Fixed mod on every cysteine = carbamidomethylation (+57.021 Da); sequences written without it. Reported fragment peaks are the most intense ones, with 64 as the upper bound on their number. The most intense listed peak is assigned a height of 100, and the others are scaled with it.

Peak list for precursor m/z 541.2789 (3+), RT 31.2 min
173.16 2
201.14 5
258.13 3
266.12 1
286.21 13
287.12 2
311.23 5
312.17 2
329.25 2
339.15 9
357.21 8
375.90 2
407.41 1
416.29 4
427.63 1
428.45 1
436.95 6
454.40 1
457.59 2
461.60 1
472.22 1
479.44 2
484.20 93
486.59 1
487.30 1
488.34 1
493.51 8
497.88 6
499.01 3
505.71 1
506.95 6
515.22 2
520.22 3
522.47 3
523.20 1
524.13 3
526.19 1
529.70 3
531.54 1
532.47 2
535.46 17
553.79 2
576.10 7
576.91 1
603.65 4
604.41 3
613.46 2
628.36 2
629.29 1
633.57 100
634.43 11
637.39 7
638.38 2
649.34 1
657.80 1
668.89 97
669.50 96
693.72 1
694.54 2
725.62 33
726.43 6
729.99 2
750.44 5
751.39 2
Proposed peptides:
1. GDIADRPFIN[+0.9840]DLFK (95%)
PTMs: deamidation on N10 | Precursor mass error: +0.1 ppm | Explained intensity: 68% | Cleavages seen: 7 of 13 | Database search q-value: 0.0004 | Precursor neutral mass: 1620.815 Da
Matched peaks:
- a3, 258.13
- b3, 286.21
- b4-H2O, 339.15
- b4, 357.21
- y6++, 375.90
- b8++, 436.95
- y12+++, 484.20
- b9++, 493.51
- y8++, 497.88
- precursor-H2O+++, 535.46
- y9++, 576.10
- b6, 628.36
- y10++, 633.57
- y5, 637.39
- y5 13C, 638.38
- y11++, 668.89
- y12++, 725.62
- y6, 750.44
- y6 13C, 751.39

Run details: The analysed material came from Eubacterium limosum. Recorded for this sample: strain: ATCC 8486; material: cells; medium: defined medium with 50 mM proline betaine; treatment: growth substrate proline betaine. Proteins were subjected to digestion with trypsin. These spectra were measured on Orbitrap Fusion. Fragment tolerance: 0.5 m/z.